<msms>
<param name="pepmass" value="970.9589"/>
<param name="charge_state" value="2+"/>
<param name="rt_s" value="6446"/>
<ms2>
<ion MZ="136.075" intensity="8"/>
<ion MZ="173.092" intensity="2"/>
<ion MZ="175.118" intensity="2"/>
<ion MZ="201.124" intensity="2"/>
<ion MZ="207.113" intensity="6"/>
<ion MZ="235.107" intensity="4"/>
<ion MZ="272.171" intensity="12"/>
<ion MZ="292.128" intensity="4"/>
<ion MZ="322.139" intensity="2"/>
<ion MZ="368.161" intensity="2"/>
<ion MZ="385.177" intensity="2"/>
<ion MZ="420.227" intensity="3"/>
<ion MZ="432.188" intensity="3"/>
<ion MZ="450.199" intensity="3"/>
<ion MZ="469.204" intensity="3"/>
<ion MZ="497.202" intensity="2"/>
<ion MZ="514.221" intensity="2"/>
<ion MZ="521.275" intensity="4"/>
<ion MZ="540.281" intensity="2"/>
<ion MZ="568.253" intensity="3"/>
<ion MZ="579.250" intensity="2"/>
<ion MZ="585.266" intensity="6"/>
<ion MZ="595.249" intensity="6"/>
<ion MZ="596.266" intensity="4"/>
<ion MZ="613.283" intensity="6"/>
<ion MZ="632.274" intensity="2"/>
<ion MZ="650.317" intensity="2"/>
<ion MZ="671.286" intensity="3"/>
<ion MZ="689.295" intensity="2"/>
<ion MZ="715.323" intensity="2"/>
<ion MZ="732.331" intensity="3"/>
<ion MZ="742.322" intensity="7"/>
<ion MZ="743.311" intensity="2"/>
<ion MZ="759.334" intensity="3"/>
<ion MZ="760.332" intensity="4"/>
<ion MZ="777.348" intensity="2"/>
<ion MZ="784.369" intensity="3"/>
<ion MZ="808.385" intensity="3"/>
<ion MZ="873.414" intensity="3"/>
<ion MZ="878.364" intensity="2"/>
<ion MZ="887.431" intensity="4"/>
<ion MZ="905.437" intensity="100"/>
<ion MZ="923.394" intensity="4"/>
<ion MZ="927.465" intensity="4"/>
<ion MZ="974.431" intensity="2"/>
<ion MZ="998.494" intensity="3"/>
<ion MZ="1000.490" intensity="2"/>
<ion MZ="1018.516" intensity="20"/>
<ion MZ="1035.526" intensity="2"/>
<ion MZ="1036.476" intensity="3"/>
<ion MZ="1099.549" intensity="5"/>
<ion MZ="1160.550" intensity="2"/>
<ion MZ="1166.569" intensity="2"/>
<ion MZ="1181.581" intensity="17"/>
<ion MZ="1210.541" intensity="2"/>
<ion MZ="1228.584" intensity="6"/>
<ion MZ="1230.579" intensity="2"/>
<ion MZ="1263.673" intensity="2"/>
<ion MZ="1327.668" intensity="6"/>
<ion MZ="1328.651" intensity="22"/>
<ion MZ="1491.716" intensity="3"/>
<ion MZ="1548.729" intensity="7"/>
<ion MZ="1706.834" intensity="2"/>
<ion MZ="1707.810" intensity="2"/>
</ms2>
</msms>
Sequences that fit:
#1 AYGTGYFYIPGTETC(+57.02)LK (99%)
Modified residues: carbamidomethylation on C15; Elemental formula: C90H129N19O27S; Calculated mass: 1939.9026 Da; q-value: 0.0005; Observed mass: 1939.903 Da; Peptide ends: one end was not made by the enzyme; Residues whose order the peaks leave open: A1-Y2, G11-T12, C15-K17
Assignments: 136.075 -> immonium Y | 207.113 -> a2 | 235.107 -> b2 | 292.128 -> b3 | 322.139 -> int(YGT) | 368.161 -> int(GYF) | 420.227 -> y3 | 432.188 -> b5-H2O | 450.199 -> b5 | 469.204 -> int(TGYF) | 521.275 -> y4 | 595.249 -> b6-H2O | 650.317 -> y5 | 732.331 -> a7 | 742.322 -> b7-H2O | 760.332 -> b7 | 808.385 -> y7 | 887.431 -> y8-H2O | 905.437 -> y8 | 923.394 -> b8 | 1018.516 -> y9 | 1036.476 -> b9 | 1181.581 -> y10 | 1328.651 -> y11 | 1491.716 -> y12 | 1548.729 -> y13

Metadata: For digestion, trypsin was used. Which instrument and fragmentation? Orbitrap Exploris 480 and HCD.